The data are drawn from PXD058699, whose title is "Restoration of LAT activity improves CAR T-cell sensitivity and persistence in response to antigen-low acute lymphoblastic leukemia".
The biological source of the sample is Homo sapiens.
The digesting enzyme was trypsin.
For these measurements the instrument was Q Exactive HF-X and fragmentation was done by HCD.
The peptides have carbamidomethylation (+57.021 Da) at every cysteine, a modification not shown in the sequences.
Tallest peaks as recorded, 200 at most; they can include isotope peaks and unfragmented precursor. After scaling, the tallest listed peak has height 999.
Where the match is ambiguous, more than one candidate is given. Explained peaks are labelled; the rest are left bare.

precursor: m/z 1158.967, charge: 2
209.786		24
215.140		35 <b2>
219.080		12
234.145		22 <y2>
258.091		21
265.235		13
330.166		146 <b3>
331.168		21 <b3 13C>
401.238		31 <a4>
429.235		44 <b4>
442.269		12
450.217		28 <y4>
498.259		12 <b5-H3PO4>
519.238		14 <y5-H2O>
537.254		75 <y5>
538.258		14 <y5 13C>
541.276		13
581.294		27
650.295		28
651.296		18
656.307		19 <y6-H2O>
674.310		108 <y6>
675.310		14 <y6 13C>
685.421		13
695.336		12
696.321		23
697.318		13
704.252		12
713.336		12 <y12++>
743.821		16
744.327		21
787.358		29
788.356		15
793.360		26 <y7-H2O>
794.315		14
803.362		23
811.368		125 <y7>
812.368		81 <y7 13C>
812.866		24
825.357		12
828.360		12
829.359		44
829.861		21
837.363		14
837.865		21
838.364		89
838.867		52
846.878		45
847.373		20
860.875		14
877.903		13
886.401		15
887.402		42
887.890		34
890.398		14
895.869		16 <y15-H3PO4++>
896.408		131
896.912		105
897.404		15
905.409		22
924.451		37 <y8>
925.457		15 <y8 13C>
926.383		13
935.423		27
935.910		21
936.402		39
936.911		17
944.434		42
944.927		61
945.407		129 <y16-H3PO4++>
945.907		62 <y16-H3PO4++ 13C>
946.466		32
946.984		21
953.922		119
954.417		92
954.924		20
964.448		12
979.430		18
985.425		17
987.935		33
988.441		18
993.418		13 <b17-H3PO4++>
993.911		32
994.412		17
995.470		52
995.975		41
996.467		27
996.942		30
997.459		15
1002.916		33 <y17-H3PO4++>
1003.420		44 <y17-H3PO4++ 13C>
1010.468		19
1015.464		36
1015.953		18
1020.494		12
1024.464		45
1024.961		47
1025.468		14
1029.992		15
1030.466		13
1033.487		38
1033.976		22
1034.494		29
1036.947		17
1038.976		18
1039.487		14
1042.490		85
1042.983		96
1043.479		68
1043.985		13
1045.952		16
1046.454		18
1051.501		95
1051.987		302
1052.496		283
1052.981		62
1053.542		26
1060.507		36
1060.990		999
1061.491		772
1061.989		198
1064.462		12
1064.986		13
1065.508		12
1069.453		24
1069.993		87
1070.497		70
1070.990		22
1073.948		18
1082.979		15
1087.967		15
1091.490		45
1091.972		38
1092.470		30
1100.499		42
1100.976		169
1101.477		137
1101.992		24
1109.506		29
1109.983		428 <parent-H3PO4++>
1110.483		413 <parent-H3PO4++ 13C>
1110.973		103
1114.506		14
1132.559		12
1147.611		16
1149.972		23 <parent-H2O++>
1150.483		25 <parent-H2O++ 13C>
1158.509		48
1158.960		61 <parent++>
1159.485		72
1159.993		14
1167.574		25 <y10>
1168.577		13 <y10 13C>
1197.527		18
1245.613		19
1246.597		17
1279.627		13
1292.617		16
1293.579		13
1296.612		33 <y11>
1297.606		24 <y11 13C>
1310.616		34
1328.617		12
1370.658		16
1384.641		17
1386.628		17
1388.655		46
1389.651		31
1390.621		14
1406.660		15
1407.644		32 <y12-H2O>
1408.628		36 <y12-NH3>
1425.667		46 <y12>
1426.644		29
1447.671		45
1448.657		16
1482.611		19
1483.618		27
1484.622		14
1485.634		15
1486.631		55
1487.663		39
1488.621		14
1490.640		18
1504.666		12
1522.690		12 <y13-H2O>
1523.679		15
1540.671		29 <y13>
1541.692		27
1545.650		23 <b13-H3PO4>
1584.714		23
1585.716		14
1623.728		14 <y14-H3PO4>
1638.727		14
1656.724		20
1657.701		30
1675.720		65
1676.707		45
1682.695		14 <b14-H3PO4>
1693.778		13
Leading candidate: TLDVS(+79.97)T(+79.97)DEEDKIHHSSESK
Match confidence: 0.99
Lower-ranked matches: -
PTMs: phosphorylation on S5 and phosphorylation on T6 | Formula: C88H143N25O44P2 | Calculated mass: 2315.9196 Da | Matched intensity: 25% | Cleavages seen: 13 of 18 | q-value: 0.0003 | Protein's organism: Homo sapiens | Neutral mass: 2315.919 Da | Order not shown by the fragments: T1-L2, S5-T6, D10-K11, S16-E17, S18-K19